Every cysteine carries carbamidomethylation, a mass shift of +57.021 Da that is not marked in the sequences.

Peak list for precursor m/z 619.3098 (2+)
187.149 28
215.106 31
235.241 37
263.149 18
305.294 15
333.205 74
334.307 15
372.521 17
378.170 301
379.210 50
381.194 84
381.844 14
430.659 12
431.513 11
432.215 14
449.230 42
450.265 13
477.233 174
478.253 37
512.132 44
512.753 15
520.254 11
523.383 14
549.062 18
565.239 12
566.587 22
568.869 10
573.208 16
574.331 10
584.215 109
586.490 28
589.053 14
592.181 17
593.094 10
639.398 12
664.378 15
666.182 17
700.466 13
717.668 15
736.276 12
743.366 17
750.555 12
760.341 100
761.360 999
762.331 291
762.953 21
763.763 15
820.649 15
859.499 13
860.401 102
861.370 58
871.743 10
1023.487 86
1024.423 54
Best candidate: DVYVPNTTYR[+10.0083], very low, 25%; or anything else, medium, 75%
Precursor neutral mass: 1236.605 Da
Explained peaks: 449.230 [y(3)], 761.360 [y(6)], 381.194 [y(6)^2], 1023.487 [y(8)], 215.106 [b(2)], 378.170 [b(3)], 477.233 [b(4)], 432.215 [y(3)-17], 743.366 [y(6)-18]

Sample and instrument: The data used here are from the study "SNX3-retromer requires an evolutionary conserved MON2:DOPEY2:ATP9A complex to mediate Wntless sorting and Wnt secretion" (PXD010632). The sample was taken from Homo sapiens. Sample details: strain: RPE-1; material: cell lysate; extract: GFP nanotrap immunoprecipitation; silac channels: GFP (light), GFP-SNX3 (medium), GFP-SNX12 (heavy). The digestion used trypsin. Data were collected with CID fragmentation on LTQ Orbitrap Velos.